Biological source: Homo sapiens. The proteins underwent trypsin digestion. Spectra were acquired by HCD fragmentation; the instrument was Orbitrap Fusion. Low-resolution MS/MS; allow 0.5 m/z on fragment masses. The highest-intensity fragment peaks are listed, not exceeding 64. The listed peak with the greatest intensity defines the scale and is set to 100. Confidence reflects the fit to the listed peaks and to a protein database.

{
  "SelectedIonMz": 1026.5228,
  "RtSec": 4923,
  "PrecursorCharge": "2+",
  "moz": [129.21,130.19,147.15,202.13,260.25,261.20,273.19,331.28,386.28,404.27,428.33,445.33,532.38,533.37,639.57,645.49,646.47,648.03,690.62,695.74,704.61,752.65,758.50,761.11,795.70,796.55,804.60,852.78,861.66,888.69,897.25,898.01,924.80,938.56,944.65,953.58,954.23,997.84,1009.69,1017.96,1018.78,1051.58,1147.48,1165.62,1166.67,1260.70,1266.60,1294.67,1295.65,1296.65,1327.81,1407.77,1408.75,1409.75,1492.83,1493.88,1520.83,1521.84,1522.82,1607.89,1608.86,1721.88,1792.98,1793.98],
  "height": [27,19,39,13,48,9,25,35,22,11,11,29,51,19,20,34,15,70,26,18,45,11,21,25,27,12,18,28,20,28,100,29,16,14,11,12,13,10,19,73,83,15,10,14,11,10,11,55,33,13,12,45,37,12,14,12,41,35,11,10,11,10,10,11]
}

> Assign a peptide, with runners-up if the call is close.
1. FGSGMNMGRINEILSNALK | 0.99

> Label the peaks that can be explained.
147.15 (y1); 260.25 (y2); 331.28 (y3); 445.33 (y4); 532.38 (y5); 645.49 (y6); 758.50 (y7); 1327.81 (y12); 924.80 (y17++); 938.56 (b9); 1051.58 (b10); 1165.62 (b11); 1294.67 (b12); 648.03 (b12++); 1407.77 (b13); 704.61 (b13++); 1520.83 (b14); 761.11 (b14++); 1607.89 (b15); 804.60 (b15++); 1721.88 (b16); 861.66 (b16++); 1792.98 (b17); 897.25 (b17++); 129.21 (y1-H2O); 428.33 (y4-NH3); 1266.60 (a12); 1492.83 (a14); 1017.96 (precursor-H2O++); 533.37 (y5 13C); 646.47 (y6 13C); 1166.67 (b11 13C); 1295.65 (b12 13C); 1408.75 (b13 13C); 1521.84 (b14 13C); 1608.86 (b15 13C); 1793.98 (b17 13C)

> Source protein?
Heterogeneous nuclear ribonucleoprotein M (HNRNPM, P52272), residues 363 to 381.

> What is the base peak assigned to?
m/z 897.25 is assigned as b17++, that is, the first 17 residues (FGSGMNMGRINEILSNA), charge 2+.